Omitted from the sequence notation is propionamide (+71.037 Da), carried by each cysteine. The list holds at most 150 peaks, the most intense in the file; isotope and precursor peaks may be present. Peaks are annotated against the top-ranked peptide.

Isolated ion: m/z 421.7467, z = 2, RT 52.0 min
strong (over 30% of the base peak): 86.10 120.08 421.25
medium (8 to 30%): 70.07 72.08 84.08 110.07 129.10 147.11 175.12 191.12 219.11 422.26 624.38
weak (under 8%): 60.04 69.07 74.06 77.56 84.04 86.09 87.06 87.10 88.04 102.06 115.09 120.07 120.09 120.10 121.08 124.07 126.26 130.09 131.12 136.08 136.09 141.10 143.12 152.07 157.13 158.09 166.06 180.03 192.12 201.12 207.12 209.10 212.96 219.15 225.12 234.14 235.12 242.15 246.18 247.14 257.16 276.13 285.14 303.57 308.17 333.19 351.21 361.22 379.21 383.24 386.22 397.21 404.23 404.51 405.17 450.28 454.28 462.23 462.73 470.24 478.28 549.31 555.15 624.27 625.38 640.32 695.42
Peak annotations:
mz,ion
147.11,y(1) +K
246.18,y(2) +V
383.24,y(3) +H
454.28,y(4) +A
624.38,y(6) +GL
695.42,y(7) +A
219.11,b(2) +FA
276.13,b(3) +G
129.10,y(1)-H2O
130.09,y(1)-NH3
191.12,a(2)
209.10,internal AH
242.15,internal AGL
308.17,internal AHV
379.21,internal GLAH
421.25,internal LAHV
72.08,imm(V)
84.08,imm(K-NH3)
86.10,imm(L/I)
110.07,imm(H)
120.08,imm(F)
87.10,imm(L/I) isotope
121.08,imm(F) isotope
192.12,a(2) isotope
422.26,internal LAHV isotope
625.38,y(6) isotope
Match: FAGLAHVK
Match probability: 99%
Modified residues: none
Molecular formula: C40H63N11O9
Matched intensity: 70%
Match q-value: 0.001
Source protein: Lambda-crystallin homolog (CRYL1, Q8SPX7)
Precursor neutral mass: 841.479 Da
Residues whose order the peaks leave open: none

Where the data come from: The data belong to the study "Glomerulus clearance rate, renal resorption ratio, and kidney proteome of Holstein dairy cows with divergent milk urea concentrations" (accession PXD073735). Species of origin: Bos taurus. Kidney cortex and medulla powder was lysed, separated by SDS-PAGE, and each lane cut into 10 slices for in-gel trypsin digestion. Peptides were run on EASY-nLC 1200 C18 nanoLC with a Q Exactive HF Orbitrap; slice data merged per animal. Experimental condition: strain: German Holstein; material: kidney cortex and medulla; medium: total mixed ration, 15% crude protein. Digested with trypsin. The mass spectrometer was Q Exactive HF.